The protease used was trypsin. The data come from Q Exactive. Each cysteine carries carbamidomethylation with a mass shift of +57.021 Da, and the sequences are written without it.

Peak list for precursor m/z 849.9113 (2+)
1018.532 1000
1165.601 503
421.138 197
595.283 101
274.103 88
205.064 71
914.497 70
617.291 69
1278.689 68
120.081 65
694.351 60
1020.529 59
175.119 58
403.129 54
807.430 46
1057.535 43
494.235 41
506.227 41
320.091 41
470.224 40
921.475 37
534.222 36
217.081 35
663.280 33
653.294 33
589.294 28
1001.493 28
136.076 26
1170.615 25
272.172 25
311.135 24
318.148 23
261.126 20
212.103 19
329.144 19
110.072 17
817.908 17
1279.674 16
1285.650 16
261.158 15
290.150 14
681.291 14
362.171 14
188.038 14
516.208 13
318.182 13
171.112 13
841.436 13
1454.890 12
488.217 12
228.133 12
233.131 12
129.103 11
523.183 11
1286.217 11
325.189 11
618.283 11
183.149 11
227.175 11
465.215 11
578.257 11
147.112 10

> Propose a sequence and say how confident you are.
TDGM[+15.9949]IFPNLVTGFDR
Assignment confidence: secure, 99%

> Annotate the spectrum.
* 1018.532 = y9+
* 1165.601 = y10+
* 421.138 = b4+
* 595.283 = y5+
* 274.103 = b3+
* 205.064 = internal GM[+15.9949]
* 617.291 = b6-CH4SO+
* 1278.689 = y11+
* 120.081 = F immonium
* 694.351 = y6+
* 175.119 = y1+
* 403.129 = b4-H2O+
* 807.430 = y7+
* 494.235 = y4+
* 506.227 = a5+
* 320.091 = internal DGM[+15.9949]
* 470.224 = b5-CH4SO+
* 921.475 = y8+
* 534.222 = b5+
* 217.081 = b2+
* 663.280 = b6-H2O+
* 653.294 = a6+
* 1001.493 = y9-NH3+
* 318.148 = internal GM[+15.9949]I
* 261.126 = internal M[+15.9949]I
* 212.103 = internal PN
* 817.908 = precursor-CH4SO++
* 261.158 = internal IF
* 290.150 = y2+
* 681.291 = b6+
* 516.208 = b5-H2O+
* 228.133 = internal NL
* 233.131 = internal M[+15.9949]I-CO
* 325.189 = internal PNL
* 465.215 = internal GM[+15.9949]IF
* 578.257 = y5-NH3+

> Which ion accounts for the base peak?
m/z 1018.532: y9+, the last 9 residues (PNLVTGFDR), charge 1+.